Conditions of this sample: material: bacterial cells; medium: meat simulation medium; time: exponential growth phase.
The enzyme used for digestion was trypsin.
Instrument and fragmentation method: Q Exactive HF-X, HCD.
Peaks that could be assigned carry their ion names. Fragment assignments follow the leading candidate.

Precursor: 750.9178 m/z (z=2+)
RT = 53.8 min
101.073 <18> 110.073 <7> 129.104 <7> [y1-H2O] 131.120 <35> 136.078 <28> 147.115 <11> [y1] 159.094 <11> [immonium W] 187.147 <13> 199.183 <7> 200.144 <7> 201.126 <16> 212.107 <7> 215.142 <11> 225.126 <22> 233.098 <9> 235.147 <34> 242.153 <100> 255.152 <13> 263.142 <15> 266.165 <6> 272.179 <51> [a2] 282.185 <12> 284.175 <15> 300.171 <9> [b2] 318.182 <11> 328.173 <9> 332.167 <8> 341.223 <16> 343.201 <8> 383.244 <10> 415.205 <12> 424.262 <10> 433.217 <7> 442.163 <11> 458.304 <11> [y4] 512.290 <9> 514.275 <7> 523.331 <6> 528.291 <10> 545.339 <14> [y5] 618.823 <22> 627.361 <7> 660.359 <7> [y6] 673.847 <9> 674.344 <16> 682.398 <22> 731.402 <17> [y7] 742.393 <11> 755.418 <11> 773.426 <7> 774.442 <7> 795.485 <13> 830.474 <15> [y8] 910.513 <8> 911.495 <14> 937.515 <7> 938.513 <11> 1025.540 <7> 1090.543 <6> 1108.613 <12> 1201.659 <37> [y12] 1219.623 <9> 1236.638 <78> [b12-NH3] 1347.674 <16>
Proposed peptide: WIGSNLVADSPITK
Reliability: secure, 99%
Molecular formula: C68H109N17O21 | Monoisotopic mass: 1499.7984 Da | Matched intensity: 27% | Backbone bonds with an ion: 7 of 13 | Protein's organism: Carnobacterium maltaromaticum | Neutral mass: 1499.821 Da | Order not fixed by the main ion series: W1-I2, G3-L6, P11-T13
Looks chimeric with: LQVTVMTIQPNDDIGLEVHK (3+), giving b2 (242.153); y2 (284.175); b3 (341.223); y3 (383.244); y4 (512.290); y6 (682.398); y7 (795.485); y8 (910.513); y9 (1025.540)